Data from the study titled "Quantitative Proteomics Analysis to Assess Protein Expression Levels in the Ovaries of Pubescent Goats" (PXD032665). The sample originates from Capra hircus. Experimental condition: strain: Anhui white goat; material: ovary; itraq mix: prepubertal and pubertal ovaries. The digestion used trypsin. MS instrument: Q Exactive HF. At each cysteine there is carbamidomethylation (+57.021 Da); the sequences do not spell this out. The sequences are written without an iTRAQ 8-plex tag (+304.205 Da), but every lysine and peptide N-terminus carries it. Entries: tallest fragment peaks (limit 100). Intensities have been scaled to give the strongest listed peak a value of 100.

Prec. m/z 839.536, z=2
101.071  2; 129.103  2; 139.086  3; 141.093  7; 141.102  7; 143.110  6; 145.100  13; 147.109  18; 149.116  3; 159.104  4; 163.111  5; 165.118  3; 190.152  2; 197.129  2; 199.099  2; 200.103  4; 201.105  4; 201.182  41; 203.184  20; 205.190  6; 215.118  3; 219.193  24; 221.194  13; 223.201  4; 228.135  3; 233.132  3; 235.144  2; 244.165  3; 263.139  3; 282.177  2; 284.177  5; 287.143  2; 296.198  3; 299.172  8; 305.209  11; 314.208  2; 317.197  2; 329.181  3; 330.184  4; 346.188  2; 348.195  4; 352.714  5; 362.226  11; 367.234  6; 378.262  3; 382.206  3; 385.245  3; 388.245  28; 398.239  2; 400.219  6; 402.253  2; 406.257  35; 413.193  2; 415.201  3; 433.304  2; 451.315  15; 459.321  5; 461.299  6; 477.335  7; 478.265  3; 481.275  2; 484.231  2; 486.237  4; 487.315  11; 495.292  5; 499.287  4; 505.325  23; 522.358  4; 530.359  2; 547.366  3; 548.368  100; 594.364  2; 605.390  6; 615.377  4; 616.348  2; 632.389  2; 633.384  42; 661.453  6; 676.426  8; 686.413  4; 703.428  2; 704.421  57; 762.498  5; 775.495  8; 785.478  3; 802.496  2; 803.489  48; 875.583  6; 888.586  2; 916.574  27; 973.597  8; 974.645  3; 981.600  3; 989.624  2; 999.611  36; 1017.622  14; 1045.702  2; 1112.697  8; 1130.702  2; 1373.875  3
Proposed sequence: TVQAVLTIPK - 0.99
Modified residues: only the fixed ones; Molecular formula: C63[13C]14H136N18[15N]2O20; Monoisotopic mass: 1677.0650 Da; Backbone bonds with an ion: 9 of 9; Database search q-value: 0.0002; Neutral mass: 1677.057 Da
Fragment assignments: 451.315 (y1), 548.368 (y2), 661.453 (y3), 762.498 (y4), 875.583 (y5), 974.645 (y6), 406.257 (b1), 505.325 (b2), 633.384 (b3), 704.421 (b4), 803.489 (b5), 916.574 (b6), 1017.622 (b7), 1130.702 (b8), 433.304 (y1-H2O), 530.359 (y2-H2O), 487.315 (b2-H2O), 615.377 (b3-H2O), 686.413 (b4-H2O), 785.478 (b5-H2O), 999.611 (b7-H2O), 1112.697 (b8-H2O), 378.262 (a1), 477.335 (a2), 605.390 (a3), 676.426 (a4), 775.495 (a5), 989.624 (a7), 200.103 (int(QA)), 228.135 (int(VQ)), 296.198 (int(VLT-H2O)), 299.172 (int(VQA)), 314.208 (int(VLT)), 385.245 (int(AVLT)), 398.239 (int(VQAV)), 101.071 (Imm-Q), 305.209 (intact tag)